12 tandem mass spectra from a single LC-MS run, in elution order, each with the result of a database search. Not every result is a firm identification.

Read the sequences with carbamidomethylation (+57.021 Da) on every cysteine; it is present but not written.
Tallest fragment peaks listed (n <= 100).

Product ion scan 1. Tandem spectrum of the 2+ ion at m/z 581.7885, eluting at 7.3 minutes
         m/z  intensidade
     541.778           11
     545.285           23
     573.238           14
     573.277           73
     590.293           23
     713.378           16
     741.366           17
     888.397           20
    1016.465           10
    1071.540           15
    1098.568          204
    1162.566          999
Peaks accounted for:
y5: 590.293
b5: 573.277
b7 +PA: 741.366
b8 +M[+15.9949]: 888.397
b9 +Q: 1016.465
a5: 545.285
precursor: 1162.566
Candidate sequences: {"RGEMVPAM[+15.9949]QK": "90%"}
PTMs: oxidation on M8
Monoisotopic mass: 1161.5634 Da
Error: -0.9 ppm
Organism: Akkermansia muciniphila

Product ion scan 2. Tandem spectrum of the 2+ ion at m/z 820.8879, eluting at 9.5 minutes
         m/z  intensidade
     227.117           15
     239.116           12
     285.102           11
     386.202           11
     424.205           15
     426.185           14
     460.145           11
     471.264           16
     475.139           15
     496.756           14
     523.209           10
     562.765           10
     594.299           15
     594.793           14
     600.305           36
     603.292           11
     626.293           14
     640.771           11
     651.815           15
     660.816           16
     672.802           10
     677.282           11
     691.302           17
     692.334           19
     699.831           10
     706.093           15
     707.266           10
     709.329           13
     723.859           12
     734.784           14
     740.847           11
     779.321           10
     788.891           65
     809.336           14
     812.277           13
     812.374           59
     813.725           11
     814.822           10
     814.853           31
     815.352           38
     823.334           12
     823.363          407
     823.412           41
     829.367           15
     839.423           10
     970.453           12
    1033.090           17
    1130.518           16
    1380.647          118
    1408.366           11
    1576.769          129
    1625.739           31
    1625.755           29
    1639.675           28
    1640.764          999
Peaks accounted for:
y4: 471.264
y5 +E: 600.305
y7 +ND: 829.367
y10 +DSV: 1130.518
y12 +HL: 1380.647
b5: 626.293
precursor-NH3++: 812.374
precursor: 1640.764
Candidate sequences: {"IM[+15.9949]HLDSVNDEPAQR": "90%"}
PTMs: oxidation on M2
Monoisotopic mass: 1639.7624 Da
Error: -0.7 ppm
Organism: Akkermansia muciniphila

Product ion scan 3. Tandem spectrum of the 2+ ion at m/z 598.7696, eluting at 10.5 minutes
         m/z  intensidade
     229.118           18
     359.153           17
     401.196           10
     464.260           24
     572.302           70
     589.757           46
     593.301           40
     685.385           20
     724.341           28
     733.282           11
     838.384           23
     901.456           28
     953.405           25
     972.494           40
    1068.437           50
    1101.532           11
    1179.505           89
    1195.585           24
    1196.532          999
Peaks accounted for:
y4: 464.260
y5 +E: 593.301
y6 +M: 724.341
y7 +N: 838.384
y8 +D: 953.405
y9 +D: 1068.437
b3 +KDD: 359.153
b6 +NME: 733.282
precursor: 1196.532
Candidate sequences: {"KDDNMEAFAR": "99%"}
PTMs: none
Monoisotopic mass: 1195.5292 Da
Error: -3.8 ppm
Organism: Akkermansia muciniphila

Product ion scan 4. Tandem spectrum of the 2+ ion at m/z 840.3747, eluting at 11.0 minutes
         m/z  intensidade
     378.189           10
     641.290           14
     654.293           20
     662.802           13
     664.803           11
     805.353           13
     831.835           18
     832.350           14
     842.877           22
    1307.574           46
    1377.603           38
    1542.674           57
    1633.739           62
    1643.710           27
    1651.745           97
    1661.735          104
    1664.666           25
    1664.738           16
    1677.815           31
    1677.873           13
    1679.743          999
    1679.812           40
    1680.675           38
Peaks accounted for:
y15: 1542.674
b6: 641.290
precursor: 1679.743
Candidate sequences: {"HIMAMGGEAYSQEGAK": "60%", "other": "40%"}

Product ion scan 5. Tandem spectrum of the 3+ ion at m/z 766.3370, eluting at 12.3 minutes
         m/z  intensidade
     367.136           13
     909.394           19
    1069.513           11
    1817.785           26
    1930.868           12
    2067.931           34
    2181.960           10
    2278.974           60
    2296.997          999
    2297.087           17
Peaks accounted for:
y8: 1069.513
y15: 1817.785
y15++: 909.394
y16 +L: 1930.868
y17 +H: 2067.931
y18 +N: 2181.960
b3 +DNH: 367.136
precursor: 2296.997
Candidate sequences: {"DNHLMTDGNTEHLQECINR": "90%"}
PTMs: only the fixed ones
Monoisotopic mass: 2295.9961 Da
Error: -3.0 ppm
Organism: Akkermansia muciniphila

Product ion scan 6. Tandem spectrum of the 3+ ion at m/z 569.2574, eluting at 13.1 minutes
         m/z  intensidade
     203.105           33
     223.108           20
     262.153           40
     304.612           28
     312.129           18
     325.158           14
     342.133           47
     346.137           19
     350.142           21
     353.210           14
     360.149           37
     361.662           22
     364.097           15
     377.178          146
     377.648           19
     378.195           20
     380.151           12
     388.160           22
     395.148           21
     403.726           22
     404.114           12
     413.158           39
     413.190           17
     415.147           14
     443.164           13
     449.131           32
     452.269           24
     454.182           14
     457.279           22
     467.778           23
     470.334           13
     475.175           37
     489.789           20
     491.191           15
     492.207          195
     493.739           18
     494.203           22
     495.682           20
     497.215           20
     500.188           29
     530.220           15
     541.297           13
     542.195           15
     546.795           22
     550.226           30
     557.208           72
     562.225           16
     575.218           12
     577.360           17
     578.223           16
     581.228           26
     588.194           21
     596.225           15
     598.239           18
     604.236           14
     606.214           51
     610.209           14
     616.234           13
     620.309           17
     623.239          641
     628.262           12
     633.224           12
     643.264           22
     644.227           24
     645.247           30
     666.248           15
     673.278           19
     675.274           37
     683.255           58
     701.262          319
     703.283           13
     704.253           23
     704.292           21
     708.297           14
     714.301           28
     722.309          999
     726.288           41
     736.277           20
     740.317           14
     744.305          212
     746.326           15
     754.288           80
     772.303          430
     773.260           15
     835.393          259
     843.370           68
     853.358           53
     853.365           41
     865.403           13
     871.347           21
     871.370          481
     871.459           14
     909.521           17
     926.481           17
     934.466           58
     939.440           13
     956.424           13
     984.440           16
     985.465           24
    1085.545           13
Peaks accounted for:
y2 +SR: 262.153
y3 +D: 377.178
y4 +D: 492.207
y5 +M: 623.239
y5++: 312.129
y6 +V: 722.309
y6++: 361.662
y7 +I: 835.393
y8 +V: 934.466
b4: 413.158
b5 +S: 500.188
b6 +G: 557.208
b8 +SG: 701.262
b9 +A: 772.303
b10 +V: 871.370
b11 +I: 984.440
y3-NH3: 360.149
y4-NH3: 475.175
y5-NH3: 606.214
y6-H2O: 704.292
b4-H2O: 395.148
b8-H2O: 683.255
b8-H2O++: 342.133
b9-H2O: 754.288
b9-H2O++: 377.648
b10-H2O: 853.365
a9: 744.305
a10: 843.370
internal MDDS: 449.131
Candidate sequences: {"HGSMSGSGAVIVMDDSR": "99%"}
PTMs: none
Monoisotopic mass: 1704.7560 Da
Error: -3.3 ppm
Organism: Akkermansia muciniphila

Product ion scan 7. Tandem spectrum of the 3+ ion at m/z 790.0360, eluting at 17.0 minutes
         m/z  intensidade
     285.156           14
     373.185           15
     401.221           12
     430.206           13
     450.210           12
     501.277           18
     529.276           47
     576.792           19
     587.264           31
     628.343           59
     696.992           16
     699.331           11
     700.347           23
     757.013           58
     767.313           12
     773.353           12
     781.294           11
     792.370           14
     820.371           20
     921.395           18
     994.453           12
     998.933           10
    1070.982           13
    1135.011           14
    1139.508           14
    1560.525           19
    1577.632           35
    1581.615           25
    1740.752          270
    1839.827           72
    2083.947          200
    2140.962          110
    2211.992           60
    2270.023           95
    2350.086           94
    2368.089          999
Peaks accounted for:
y4: 450.210
y5 +H: 587.264
y6 +L: 700.347
y15: 1740.752
y16 +V: 1839.827
y18 +PF: 2083.947
y19 +G: 2140.962
y19++: 1070.982
y20 +A: 2211.992
y21++ +G: 1135.011
y21+++: 757.013
b4: 285.156
b6 +PF: 529.276
b7 +V: 628.343
b19-H2O++: 994.453
a6: 501.277
precursor: 2368.089
internal AGPF: 373.185
Candidate sequences: {"VGAGPFVTEDEDISNHLHSMGR": "90%"}
PTMs: none
Monoisotopic mass: 2367.0914 Da
Error: -2.2 ppm
Organism: Akkermansia muciniphila

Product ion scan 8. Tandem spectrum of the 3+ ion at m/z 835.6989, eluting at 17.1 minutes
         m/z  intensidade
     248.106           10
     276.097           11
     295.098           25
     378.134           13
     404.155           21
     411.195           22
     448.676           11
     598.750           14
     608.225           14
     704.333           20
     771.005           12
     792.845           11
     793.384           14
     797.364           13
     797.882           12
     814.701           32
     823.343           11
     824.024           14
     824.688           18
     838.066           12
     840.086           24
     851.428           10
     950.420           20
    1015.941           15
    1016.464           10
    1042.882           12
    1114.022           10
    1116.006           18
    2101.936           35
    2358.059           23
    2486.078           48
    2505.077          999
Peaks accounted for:
y12++: 704.333
y17++: 950.420
y18++ +M: 1015.941
y19 +A: 2101.936
y21 +QQ: 2358.059
b2 +M[+15.9949]Q: 276.097
b3 +Q: 404.155
b4-CH4SO: 411.195
a2: 248.106
Candidate sequences: {"M[+15.9949]QQAMYSGNAPADMDKFVEEAR": "90%"}
PTMs: oxidation on M1
Monoisotopic mass: 2504.0770 Da
Error: -0.9 ppm
Organism: Akkermansia muciniphila

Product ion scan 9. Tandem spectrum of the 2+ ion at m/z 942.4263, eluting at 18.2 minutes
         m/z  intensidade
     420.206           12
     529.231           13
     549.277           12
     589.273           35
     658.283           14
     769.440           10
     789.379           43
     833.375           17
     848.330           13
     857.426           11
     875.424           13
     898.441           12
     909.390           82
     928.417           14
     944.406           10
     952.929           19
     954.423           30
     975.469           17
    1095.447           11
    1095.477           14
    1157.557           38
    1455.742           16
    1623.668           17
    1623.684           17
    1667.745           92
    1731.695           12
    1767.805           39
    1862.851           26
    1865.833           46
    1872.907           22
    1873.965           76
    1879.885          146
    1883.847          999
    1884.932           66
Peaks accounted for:
y3 +NMR: 420.206
y8: 909.390
y9 +W: 1095.477
b5: 529.231
b7 +FI: 789.379
b8 +W: 975.469
y14-NH3: 1623.684
b6-H2O: 658.283
precursor: 1883.847
Candidate sequences: {"DKNGNFIWPGYGDNMR": "90%"}
PTMs: none
Monoisotopic mass: 1882.8421 Da
Error: -2.1 ppm
Organism: Akkermansia muciniphila

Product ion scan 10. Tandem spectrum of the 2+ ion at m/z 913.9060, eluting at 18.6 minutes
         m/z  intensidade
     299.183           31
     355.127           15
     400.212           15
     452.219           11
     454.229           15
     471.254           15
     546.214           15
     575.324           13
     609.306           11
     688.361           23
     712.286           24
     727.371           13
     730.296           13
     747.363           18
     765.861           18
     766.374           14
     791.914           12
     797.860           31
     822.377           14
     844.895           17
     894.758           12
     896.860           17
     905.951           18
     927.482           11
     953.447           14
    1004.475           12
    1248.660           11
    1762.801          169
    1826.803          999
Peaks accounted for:
y5: 609.306
y14++: 797.860
b7: 730.296
y14-CH4SO++: 765.861
b7-H2O: 712.286
precursor: 1826.803
Candidate sequences: {"TMM[+15.9949]AAAHMDEIGFMVR": "55%", "other": "45%"}

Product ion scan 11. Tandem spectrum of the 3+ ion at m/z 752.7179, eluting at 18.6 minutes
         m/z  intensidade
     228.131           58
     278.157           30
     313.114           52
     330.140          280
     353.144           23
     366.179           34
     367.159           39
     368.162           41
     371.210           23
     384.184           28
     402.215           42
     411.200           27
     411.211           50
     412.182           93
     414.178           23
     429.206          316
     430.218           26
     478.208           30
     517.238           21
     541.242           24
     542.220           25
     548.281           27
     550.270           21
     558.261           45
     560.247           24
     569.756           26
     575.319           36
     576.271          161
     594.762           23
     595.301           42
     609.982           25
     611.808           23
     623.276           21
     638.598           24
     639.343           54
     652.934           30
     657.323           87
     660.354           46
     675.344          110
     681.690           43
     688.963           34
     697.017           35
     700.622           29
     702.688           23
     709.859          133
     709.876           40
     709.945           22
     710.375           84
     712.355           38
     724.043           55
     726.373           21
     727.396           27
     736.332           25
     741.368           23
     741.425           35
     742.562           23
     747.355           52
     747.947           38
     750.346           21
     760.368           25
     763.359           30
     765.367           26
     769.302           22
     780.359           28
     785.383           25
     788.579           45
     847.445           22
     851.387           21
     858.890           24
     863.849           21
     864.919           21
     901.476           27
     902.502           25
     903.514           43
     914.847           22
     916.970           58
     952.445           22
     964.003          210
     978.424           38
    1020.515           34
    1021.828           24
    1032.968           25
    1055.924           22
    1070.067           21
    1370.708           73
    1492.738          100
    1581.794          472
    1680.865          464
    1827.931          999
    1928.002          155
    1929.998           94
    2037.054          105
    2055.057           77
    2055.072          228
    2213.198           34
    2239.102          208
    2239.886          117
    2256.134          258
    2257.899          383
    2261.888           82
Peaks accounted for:
y2 +MK: 278.157
y5 +PTV: 575.319
y11++: 595.301
y13++ +TK: 709.876
y14 +Y: 1581.794
y15 +V: 1680.865
y16 +F: 1827.931
y17++ +V: 964.003
y18 +Q: 2055.072
b3 +SNQ: 330.140
b4 +V: 429.206
b5 +F: 576.271
b6 +V: 675.344
y18-H2O: 2037.054
b3-NH3: 313.114
b4-H2O: 411.200
b4-NH3: 412.182
b5-H2O: 558.261
b6-H2O: 657.323
a5: 548.281
precursor: 2256.134
internal QV: 228.131
Candidate sequences: {"SNQVFVYTKPGMDITPTVMK": "90%"}
PTMs: none
Monoisotopic mass: 2255.1330 Da
Error: -0.5 ppm
Organism: Akkermansia muciniphila

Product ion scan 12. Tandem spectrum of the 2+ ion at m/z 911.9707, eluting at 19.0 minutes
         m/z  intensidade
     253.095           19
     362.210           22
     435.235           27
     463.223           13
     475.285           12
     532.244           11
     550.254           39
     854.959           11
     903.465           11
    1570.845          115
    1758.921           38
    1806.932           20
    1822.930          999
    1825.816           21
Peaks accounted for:
y3 +SQK: 362.210
y4 +L: 475.285
y15: 1570.845
b2 +DH: 253.095
b4 +PI: 463.223
b5 +S: 550.254
b5-H2O: 532.244
a4: 435.235
precursor-NH3++: 903.465
precursor: 1822.930
Candidate sequences: {"DHPISPVM[+15.9949]LGDAVLSQK": "90%"}
PTMs: oxidation on M8
Monoisotopic mass: 1821.9295 Da
Error: -1.4 ppm
Organism: Akkermansia muciniphila

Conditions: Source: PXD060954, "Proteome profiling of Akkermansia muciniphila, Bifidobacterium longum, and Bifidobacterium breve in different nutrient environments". The sample derives from Akkermansia muciniphila ATCC BAA-835. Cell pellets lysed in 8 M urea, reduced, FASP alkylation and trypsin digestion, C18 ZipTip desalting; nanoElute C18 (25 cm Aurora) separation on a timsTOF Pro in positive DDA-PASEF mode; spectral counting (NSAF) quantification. The sample: strain: ATCC BAA-835; treatment: monoculture; medium: BHI base medium; material: cell pellet; time: 24 h. Enzymatic digestion was performed using trypsin. Tandem mass spectra were obtained on timsTOF Pro.